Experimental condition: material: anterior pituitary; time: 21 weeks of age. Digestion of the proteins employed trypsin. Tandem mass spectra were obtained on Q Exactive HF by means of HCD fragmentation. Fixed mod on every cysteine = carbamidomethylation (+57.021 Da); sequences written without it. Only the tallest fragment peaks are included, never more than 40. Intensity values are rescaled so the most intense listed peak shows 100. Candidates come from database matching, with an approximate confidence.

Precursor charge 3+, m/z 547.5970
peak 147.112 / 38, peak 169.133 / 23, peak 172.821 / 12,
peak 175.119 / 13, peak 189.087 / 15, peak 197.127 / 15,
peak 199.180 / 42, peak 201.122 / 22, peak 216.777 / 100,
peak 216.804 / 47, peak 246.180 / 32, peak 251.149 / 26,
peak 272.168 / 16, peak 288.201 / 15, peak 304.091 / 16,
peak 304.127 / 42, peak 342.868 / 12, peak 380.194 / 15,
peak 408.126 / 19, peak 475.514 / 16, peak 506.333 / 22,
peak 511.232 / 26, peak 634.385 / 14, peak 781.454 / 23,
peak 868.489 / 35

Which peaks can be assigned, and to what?
147.112 = y1 | 868.489 = y7 | 246.180 = y2 | 251.149 = b2 | 511.232 = b4 | 781.454 = y6 | 506.333 = y4 | 408.126 = internal-EMM[Oxidation] | 380.194 = b3 | 634.385 = y5

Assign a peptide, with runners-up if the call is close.
IHEMM[Oxidation]DSFQFLVK (0.90); or IHEM[Oxidation]MDSFQFLVK (0.10)
Localization is not certain.

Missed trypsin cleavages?
No, none.

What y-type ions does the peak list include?
y1, y2, y4, y5, y6 and y7.

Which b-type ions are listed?
b2, b3 and b4.